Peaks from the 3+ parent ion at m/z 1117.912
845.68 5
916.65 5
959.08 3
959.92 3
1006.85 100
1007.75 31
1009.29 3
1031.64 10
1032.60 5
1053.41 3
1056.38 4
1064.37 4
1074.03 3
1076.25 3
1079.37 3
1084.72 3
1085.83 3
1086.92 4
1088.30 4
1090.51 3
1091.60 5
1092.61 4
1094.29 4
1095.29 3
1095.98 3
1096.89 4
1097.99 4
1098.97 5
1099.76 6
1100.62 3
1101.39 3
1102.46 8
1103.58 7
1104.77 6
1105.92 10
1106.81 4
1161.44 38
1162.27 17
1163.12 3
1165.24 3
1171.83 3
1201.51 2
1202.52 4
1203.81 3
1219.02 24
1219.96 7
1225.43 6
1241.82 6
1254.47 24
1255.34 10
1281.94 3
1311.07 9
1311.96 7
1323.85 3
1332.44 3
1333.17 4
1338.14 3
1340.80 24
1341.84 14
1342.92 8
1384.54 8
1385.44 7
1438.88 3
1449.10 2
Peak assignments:
b8	916.65
y17^2+	1006.85
b9	1031.64
b9 isotope	1032.60
y9-17	1102.46
y9-17 isotope	1103.58
y20^2+	1161.44
y21^2+	1219.02
b11	1241.82
y22^2+	1254.47
y23^2+	1311.07
b12	1340.80
b12 isotope	1341.84
Leading candidate: LVDQEFLADPLVPPQLTIKDFYMTDSISR
Certainty: 0.90
Lower-ranked matches: none close
PTMs: none; Molecular formula: C153H239N35O47S; Theoretical neutral mass: 3350.7108 Da; Share of listed intensity explained: 52%; Bonds covered: 6 of 28; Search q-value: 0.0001; Protein: NADH-ubiquinone oxidoreductase 75 kDa subunit, mitochondrial (Ndufs1, Q66HF1); Position in protein: 674-702; Species: Rattus norvegicus; Measured neutral mass: 3350.714 Da; Residues the ladder does not order: L1-F6, P10-L11, P13-R29

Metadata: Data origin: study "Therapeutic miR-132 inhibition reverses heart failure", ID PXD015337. Sample from Rattus norvegicus. The sample: material: neonatal rat cardiomyocytes, membrane protein fraction. Protease for the digest: trypsin. Spectra were acquired on Orbitrap Fusion Lumos. Expect fragment mass errors of up to 0.5 m/z.